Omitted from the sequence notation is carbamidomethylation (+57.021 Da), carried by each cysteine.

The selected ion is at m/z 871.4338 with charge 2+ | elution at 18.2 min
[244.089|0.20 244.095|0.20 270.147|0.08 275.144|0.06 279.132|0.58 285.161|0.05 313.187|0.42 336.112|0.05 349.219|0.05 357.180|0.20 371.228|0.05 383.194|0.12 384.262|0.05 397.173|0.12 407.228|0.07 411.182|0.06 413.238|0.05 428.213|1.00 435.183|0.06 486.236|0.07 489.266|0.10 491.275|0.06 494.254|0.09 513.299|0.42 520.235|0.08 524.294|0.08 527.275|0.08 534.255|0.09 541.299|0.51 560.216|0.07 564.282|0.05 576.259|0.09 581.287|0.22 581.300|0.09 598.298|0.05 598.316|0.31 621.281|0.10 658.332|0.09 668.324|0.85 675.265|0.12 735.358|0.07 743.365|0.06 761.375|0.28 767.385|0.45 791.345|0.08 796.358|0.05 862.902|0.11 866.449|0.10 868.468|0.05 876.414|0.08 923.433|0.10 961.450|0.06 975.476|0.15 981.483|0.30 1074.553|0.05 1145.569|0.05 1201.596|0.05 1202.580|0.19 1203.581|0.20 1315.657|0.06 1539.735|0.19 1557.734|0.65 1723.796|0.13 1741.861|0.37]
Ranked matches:
#1 AIQDIGYDVVSSSKPY: very strong
Calculated monoisotopic mass: 1740.8570 Da
Precursor mass error: -2.3 ppm
Backbone bonds with an ion: 13 of 15
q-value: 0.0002
Taxon: Akkermansia muciniphila
Termini: one end was not made by the enzyme
Identified fragments:
  279.132 y2
  313.187 b3
  407.228 y3
  411.182 b4-NH3
  428.213 b4
  435.183 internal GYDV
  494.254 y4
  513.299 a5
  541.299 b5
  581.287 y5
  598.316 b6
  668.324 y6
  743.365 b7-H2O
  761.375 b7
  767.385 y7
  866.449 y8
  876.414 b8
  975.476 b9
  981.483 y9
  1074.553 b10
  1201.596 y11
  1539.735 y14-H2O
  1557.734 y14
  1741.861 precursor

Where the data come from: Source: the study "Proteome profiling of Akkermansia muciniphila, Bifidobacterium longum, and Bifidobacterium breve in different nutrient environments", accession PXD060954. Taxonomy: Akkermansia muciniphila ATCC BAA-835. Proteins were proteolysed with trypsin. Measurements were performed with timsTOF Pro as the instrument.